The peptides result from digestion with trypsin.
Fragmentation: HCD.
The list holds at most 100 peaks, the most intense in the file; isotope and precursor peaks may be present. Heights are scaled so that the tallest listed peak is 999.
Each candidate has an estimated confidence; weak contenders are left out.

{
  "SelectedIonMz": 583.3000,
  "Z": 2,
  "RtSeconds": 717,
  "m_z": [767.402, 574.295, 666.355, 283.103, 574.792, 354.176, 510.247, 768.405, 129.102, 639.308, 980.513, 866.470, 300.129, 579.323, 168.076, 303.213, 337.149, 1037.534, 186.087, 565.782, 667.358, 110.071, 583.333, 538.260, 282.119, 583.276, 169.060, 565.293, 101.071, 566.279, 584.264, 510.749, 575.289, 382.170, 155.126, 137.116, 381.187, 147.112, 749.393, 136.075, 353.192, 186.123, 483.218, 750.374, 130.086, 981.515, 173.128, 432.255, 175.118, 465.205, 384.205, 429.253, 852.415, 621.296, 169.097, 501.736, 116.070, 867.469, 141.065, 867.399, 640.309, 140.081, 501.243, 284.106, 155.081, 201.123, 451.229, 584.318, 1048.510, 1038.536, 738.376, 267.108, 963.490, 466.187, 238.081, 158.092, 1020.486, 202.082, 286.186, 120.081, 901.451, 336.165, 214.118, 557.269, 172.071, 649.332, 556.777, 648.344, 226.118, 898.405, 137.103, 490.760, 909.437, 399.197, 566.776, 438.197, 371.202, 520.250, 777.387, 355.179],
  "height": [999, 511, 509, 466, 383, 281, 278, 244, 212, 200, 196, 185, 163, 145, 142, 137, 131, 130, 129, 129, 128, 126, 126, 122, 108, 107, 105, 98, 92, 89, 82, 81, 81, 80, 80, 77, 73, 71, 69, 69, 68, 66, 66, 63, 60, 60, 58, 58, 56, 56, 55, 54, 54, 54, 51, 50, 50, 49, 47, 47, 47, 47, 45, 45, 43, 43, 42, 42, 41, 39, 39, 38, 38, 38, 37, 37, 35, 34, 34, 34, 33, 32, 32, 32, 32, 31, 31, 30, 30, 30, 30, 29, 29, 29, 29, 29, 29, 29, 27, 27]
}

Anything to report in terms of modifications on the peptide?
No reportable modification.

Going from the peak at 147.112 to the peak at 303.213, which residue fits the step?
A difference of 156.101 is observed; it matches arginine (R), residue mass 156.101.

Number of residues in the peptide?
It contains 10 residues.

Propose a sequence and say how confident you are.
QGNVTSFERK (0.99)

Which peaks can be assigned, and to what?
m/z 101.071: a1
m/z 120.081: immonium F
m/z 129.102: y1-H2O
m/z 130.086: y1-NH3
m/z 147.112: y1
m/z 158.092: a2
m/z 168.076: b2-H2O
m/z 169.060: b2-NH3
m/z 172.071: internal-GN
m/z 173.128: internal-VT-CO
m/z 186.087: b2
m/z 186.123: internal-NV-CO
m/z 201.123: internal-VT
m/z 214.118: internal-NV
m/z 282.119: b3-H2O
m/z 283.103: b3-NH3
m/z 284.106: b3-NH3 M+1
m/z 286.186: y2-NH3
m/z 300.129: b3
m/z 303.213: y2
m/z 371.202: a4
m/z 381.187: b4-H2O
m/z 382.170: b4-NH3
m/z 384.205: y6(2+)
m/z 399.197: b4
m/z 432.255: y3
m/z 483.218: b5-NH3
m/z 490.760: y8(2+)
m/z 501.243: b9-H2O(2+)
m/z 501.736: b9-NH3(2+)
m/z 510.247: b9(2+)
m/z 510.749: b9(2+) M+1
m/z 520.250: internal-SFER
m/z 574.295: precursor-H2O(2+)
m/z 574.792: precursor-H2O(2+) M+1
m/z 575.289: precursor-H2O(2+) M+2
m/z 579.323: y4
m/z 648.344: y5-H2O
m/z 649.332: y5-NH3
m/z 666.355: y5
m/z 667.358: y5 M+1
m/z 749.393: y6-H2O
m/z 750.374: y6-NH3
m/z 767.402: y6
m/z 768.405: y6 M+1
m/z 866.470: y7
m/z 867.469: y7 M+1
m/z 963.490: y8-NH3
m/z 980.513: y8
m/z 981.515: y8 M+1
m/z 1037.534: y9
m/z 1038.536: y9 M+1

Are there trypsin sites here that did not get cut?
Yes: after R9 (1 in all).